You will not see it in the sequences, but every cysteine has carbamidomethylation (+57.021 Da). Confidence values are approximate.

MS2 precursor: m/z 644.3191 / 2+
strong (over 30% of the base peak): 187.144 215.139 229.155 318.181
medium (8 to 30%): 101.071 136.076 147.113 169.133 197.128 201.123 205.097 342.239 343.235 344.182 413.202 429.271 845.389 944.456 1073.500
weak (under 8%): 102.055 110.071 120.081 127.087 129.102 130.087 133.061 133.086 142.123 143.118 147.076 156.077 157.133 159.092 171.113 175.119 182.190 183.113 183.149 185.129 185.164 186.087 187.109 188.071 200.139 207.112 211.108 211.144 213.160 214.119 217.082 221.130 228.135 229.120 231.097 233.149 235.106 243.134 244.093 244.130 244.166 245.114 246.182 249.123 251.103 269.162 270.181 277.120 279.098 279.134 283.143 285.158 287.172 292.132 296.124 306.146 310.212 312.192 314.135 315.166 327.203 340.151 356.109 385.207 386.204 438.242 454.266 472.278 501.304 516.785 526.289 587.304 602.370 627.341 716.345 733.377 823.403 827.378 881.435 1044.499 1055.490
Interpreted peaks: 147.113 is y1 +K, 246.182 is y2 +V, 343.235 is y3 +P, 472.278 is y4 +E, 587.304 is y5 +D, 716.345 is y6 +E, 845.389 is y7 +E, 944.456 is y8 +V, 1073.500 is y9 +E, 215.139 is b2 +TI, 344.182 is b3 +E, 129.102 is y1-H2O, 130.087 is y1-NH3, 229.155 is y2-NH3, 454.266 is y4-H2O, 827.378 is y7-H2O, 1055.490 is y9-H2O, 197.128 is b2-H2O, 187.144 is a2, 201.123 is int EV-CO, 211.108 is int EV-H2O, 229.120 is int EV, 243.134 is int IE, 102.055 is imm E
Candidate peptides:
1) TIEVEEDEPVK	very high, 99%
Molecular formula: C55H90N12O23 | Calculated monoisotopic mass: 1286.6242 Da | Intensity explained: 48% | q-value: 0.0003

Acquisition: Apoplastic fluid or o-chlorophenol-extracted culture medium proteins (or gel pieces) reduced with TCEP, alkylated, Lys-C/trypsin digested, C18 desalted; flagellin digests extracted without trypsin. Nano-LC C18, Q Exactive DDA, HCD top10. Recorded for this sample: organism: Arabidopsis thaliana; strain: Columbia; material: leaf apoplastic fluid; genotype: wild type; extract: Lys-C/trypsin digest. Proteins were digested with trypsin. Mass spectrometer Q Exactive, fragmentation HCD.